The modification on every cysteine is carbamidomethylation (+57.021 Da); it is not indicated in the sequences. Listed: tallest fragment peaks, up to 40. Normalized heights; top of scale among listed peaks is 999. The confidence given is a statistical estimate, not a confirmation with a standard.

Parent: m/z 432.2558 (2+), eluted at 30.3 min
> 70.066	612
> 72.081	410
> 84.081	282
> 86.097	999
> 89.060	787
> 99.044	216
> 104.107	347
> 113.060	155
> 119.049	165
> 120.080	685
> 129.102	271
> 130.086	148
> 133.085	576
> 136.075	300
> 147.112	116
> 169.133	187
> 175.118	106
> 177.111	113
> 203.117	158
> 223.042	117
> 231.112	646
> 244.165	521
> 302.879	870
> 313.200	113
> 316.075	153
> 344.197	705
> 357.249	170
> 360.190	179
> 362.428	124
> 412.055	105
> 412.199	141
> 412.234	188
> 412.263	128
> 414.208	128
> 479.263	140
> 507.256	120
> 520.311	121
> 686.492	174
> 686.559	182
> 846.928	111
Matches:
1. VMLYPLK (more likely than not, 75%)
Fragment assignments:
> 70.066	612 (imm. P)
> 72.081	410 (imm. V)
> 84.081	282 (imm. K-17)
> 86.097	999 (imm. L/I)
> 89.060	787 (unknown)
> 99.044	216 (unknown)
> 104.107	347 (unknown)
> 113.060	155 (unknown)
> 119.049	165 (unknown)
> 120.080	685 (unknown)
> 129.102	271 (y1-18)
> 130.086	148 (y1-17)
> 133.085	576 (unknown)
> 136.075	300 (imm. Y)
> 147.112	116 (y1)
> 169.133	187 (unknown)
> 175.118	106 (unknown)
> 177.111	113 (unknown)
> 203.117	158 (a2)
> 223.042	117 (unknown)
> 231.112	646 (b2)
> 244.165	521 (unknown)
> 302.879	870 (unknown)
> 313.200	113 (unknown)
> 316.075	153 (unknown)
> 344.197	705 (b3)
> 357.249	170 (y3)
> 360.190	179 (unknown)
> 362.428	124 (unknown)
> 412.055	105 (unknown)
> 412.199	141 (unknown)
> 412.234	188 (unknown)
> 412.263	128 (unknown)
> 414.208	128 (unknown)
> 479.263	140 (a4)
> 507.256	120 (b4)
> 520.311	121 (y4)
> 686.492	174 (unknown)
> 686.559	182 (unknown)
> 846.928	111 (unknown)

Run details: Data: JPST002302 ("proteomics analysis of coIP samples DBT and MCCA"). The sample under study is from Mus musculus. The peptides result from digestion with trypsin. Tandem mass spectra were obtained on Q Exactive by means of HCD fragmentation.